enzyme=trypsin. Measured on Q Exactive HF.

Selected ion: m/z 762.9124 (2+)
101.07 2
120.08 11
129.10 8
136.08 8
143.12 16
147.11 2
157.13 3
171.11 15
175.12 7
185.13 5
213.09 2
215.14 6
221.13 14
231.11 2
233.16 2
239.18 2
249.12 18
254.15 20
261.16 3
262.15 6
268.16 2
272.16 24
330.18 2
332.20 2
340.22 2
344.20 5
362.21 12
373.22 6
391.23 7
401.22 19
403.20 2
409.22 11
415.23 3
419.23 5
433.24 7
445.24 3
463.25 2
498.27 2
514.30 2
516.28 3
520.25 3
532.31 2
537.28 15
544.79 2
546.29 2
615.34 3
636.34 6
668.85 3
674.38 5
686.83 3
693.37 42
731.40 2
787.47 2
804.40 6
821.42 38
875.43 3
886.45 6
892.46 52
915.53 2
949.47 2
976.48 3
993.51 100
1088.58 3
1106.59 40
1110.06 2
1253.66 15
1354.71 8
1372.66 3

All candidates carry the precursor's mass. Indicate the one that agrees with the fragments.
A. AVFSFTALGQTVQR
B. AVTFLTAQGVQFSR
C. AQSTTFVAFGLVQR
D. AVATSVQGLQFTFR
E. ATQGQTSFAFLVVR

AVTFLTAQGVQFSR, candidate B.

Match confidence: 0.99
Interpreted peaks:
y_1: 175.12
y_2: 262.15
y_3: 409.22
y_4: 537.28
y_5: 636.34
y_6: 693.37
y_7: 821.42
y_8: 892.46
y_9: 993.51
y_10: 1106.59
y_11: 1253.66
y_12: 1354.71
b_2: 171.11
b_3: 272.16
b_4: 419.23
b_5: 532.31
y_4-17: 520.25
y_7-17: 804.40
y_8-17: 875.43
y_9-17: 976.48
y_10-18: 1088.58
y_10-18^2: 544.79
y_12-18^2: 668.85
b_3-18: 254.15
b_4-18: 401.22
b_5-18: 514.30
b_6-18: 615.34
a_2: 143.12
a_4: 391.23
internal LT: 215.14
internal TF-28: 221.13
internal TF-18: 231.11
internal FL-28: 233.16
internal TF: 249.12
internal FL: 261.16
internal TFL-18: 344.20
internal TFL: 362.21
internal FLTA: 433.24
internal TFLT: 463.25
immonium Q: 101.07
immonium F: 120.08